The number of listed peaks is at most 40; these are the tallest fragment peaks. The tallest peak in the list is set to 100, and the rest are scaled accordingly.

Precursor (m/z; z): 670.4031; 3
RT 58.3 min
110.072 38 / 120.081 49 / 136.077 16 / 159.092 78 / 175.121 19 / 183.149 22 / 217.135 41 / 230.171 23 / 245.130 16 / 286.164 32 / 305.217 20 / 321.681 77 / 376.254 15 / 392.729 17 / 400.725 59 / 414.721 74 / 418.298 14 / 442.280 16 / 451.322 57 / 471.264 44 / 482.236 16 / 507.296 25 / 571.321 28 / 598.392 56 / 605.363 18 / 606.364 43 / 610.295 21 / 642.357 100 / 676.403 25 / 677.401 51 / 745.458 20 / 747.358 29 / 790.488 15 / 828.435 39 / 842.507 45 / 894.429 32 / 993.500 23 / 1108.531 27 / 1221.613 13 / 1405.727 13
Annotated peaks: 451.322 is y1+ +K(tmtpro); 598.392 is y2+ +F; 745.458 is y3+ +F; 842.507 is y4+ +P; 442.280 is b1+ +(tmtpro)-H; 571.321 is b2+ +E; 286.164 is b2++; 642.357 is b3+ +A; 321.681 is b3++; 828.435 is b4+ +W; 414.721 is b4++; 471.264 is b5++ +L; 217.135 is internal-PF-CO; 245.130 is internal-PF; 110.072 is Imm-H; 120.081 is Imm-F; 159.092 is Imm-W; 305.217 is tag ion
Proposed sequence: (tmtpro)-HEAWLLLPFFK(tmtpro)
Estimated probability: 0.99
Close rivals: n/a
Mods: a TMTpro tag on the N-terminus and a TMTpro tag on K11
Elemental formula: C88[13C]14H151N17[15N]4O20
Theoretical neutral mass: 2008.1795 Da
Bonds covered: 9 of 10
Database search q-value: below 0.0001
Organism: Mus musculus
Apparently also in the isolation window: (tmtpro)-AMVALIDVFHQYSGR [z=3] - 175.121 is y1+; 482.236 is y4+; 507.296 is b2+; 606.364 is b3+; 610.295 is y5+; 677.401 is b4+; 747.358 is y6+; 790.488 is b5+; 894.429 is y7+; 993.500 is y8+; 1221.613 is y10+; 1405.727 is y12+

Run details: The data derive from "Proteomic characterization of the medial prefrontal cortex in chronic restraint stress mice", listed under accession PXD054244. The origin of the sample is Mus musculus. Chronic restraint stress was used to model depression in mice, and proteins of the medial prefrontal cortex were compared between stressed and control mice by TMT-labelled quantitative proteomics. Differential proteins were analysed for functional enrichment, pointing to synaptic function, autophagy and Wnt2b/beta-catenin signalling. The protease here was trypsin. Measurements were performed with Orbitrap Fusion Lumos as the instrument.